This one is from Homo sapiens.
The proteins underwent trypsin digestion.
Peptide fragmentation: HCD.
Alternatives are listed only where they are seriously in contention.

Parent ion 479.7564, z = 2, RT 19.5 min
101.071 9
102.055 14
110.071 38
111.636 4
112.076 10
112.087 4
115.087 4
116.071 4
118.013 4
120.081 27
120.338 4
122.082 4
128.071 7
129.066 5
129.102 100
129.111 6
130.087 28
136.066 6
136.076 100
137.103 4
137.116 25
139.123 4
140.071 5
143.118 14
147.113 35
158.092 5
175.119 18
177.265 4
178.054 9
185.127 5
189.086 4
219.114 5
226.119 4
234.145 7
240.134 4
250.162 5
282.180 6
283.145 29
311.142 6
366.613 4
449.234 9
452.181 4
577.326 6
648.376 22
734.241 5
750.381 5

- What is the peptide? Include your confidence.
  YFAKSQSK
Reliability: 99%

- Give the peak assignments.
  101.071 Q immonium
120.081 F immonium
129.102 y_1-H2O
130.087 y_1-NH3
136.076 Y immonium
147.113 y_1
219.114 int. FA
234.145 y_2
283.145 a_2
311.142 b_2
449.234 y_4
577.326 y_5
648.376 y_6

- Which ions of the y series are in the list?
  y1, y2, y4, y5 and y6.

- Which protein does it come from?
  Protein transport protein Sec31A (SEC31A, O94979), residues 617 to 624.

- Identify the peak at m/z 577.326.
  m/z: 577.326 | Ion: y_5 | Description: the last 5 residues (KSQSK), charge 1+

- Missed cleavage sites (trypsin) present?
  Cleavage was missed after K4, for a total of 1.